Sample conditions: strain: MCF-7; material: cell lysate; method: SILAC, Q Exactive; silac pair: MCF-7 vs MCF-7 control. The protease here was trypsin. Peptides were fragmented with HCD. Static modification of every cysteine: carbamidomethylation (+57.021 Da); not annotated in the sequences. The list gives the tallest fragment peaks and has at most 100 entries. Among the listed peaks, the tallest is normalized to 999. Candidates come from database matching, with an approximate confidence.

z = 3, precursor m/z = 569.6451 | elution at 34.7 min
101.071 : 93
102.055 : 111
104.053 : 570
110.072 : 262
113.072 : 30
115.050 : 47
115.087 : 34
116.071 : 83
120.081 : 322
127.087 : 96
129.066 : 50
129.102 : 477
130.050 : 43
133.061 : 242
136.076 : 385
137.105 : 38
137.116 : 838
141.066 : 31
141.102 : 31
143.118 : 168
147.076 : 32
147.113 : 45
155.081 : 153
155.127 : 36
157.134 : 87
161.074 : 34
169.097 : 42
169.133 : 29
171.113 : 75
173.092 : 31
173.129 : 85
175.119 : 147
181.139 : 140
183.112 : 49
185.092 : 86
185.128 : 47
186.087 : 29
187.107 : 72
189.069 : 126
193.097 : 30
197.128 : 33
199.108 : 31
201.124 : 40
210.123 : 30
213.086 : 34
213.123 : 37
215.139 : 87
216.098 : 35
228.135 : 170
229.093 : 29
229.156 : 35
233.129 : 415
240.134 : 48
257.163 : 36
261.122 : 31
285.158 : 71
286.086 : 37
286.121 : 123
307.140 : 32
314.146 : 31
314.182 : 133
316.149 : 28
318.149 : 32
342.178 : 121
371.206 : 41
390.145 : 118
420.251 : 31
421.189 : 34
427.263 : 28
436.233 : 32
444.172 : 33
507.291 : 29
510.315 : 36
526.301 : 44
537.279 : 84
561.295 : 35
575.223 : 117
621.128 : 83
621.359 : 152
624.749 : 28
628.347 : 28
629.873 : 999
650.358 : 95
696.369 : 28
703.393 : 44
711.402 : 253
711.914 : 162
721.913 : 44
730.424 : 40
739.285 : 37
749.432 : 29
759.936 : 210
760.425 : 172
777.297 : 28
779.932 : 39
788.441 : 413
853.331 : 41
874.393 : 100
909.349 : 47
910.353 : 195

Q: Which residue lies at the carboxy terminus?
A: Arginine, R.

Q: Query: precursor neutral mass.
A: The m/z less the proton mass (1.00728), all multiplied by 3, is 1705.913 Da.

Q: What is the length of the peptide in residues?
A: It has 14 residues.

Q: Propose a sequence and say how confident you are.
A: MGPYPQRKVITFNR, 0.99

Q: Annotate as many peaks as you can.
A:
175.119 → y1
436.233 → y3
537.279 → y4
650.358 → y5
749.432 → y6
629.873 → y10++
711.402 → y11++
759.936 → y12++
788.441 → y13++
189.069 → b2
286.121 → b3
621.359 → y10-NH3++
779.932 → y13-NH3++
161.074 → a2
510.315 → int PQRK
101.071 → imm(Q)
104.053 → imm(M)
120.081 → imm(F)
136.076 → imm(Y)